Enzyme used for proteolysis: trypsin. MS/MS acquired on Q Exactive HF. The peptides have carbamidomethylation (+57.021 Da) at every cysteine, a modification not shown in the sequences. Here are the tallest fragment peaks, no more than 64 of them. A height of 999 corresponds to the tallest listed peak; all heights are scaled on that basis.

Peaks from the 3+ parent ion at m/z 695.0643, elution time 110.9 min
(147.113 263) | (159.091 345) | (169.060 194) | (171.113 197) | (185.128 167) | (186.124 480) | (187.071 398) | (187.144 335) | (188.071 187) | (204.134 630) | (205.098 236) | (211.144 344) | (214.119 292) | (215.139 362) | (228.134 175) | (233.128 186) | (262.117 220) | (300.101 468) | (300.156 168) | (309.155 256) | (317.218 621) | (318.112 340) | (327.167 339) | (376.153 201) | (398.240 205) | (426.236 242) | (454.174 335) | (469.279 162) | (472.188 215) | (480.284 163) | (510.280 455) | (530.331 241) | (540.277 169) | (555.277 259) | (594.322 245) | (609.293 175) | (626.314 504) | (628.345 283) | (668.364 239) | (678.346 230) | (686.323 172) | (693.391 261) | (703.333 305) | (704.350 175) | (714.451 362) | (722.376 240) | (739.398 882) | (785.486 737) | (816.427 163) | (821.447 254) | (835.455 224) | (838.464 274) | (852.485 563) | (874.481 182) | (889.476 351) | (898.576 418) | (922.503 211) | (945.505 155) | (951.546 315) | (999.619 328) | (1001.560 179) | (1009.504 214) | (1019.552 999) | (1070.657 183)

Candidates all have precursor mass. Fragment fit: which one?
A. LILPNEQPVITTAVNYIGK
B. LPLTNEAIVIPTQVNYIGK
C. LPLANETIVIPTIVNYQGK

B, LPLTNEAIVIPTQVNYIGK.

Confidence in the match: 99%
Peak identities: 147.113 [y1], 204.134 [y2], 317.218 [y3], 480.284 [y4], 594.322 [y5], 693.391 [y6], 821.447 [y7], 922.503 [y8], 1019.552 [y9], 510.280 [y9^2+], 211.144 [b2], 668.364 [b6], 739.398 [b7], 852.485 [b8], 951.546 [b9], 186.124 [y2-H2O], 722.376 [b7-NH3], 835.455 [b8-NH3], 309.155 [int(PTQ-H2O)], 327.167 [int(PTQ)], 426.236 [int(PLTN)], 540.277 [int(PTQVN)], 555.277 [int(PLTNE)], 626.314 [int(PLTNEA)]
Probably mixed in: EGMATLAALNVLGK, charge 2, m/z 694.38; its peaks: 187.071 [b2], 318.112 [b3], 530.331 [y5], 714.451 [y7], 785.486 [y8], 898.576 [y9], 999.619 [y10], 1070.657 [y11]